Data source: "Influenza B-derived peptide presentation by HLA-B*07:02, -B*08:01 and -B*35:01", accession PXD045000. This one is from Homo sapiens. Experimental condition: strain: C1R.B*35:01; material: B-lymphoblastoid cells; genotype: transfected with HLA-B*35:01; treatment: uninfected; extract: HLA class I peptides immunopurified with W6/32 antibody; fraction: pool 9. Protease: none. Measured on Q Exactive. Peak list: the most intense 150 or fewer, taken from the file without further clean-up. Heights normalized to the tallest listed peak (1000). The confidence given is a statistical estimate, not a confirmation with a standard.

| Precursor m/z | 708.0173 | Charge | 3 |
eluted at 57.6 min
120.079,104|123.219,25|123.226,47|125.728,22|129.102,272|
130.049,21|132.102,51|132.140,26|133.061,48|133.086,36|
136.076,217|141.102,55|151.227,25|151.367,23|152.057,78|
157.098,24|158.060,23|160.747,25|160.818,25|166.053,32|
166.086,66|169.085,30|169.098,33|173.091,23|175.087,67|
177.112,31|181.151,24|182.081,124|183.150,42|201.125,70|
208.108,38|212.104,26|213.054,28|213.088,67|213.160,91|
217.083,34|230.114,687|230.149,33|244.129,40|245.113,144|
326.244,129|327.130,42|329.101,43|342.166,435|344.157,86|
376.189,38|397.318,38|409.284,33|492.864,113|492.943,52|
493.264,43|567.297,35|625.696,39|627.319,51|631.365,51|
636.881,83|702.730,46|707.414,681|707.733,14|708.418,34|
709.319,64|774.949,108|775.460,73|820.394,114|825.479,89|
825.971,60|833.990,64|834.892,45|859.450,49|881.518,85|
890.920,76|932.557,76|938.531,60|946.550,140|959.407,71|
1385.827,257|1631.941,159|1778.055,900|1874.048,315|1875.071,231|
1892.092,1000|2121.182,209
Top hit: no peptide assigned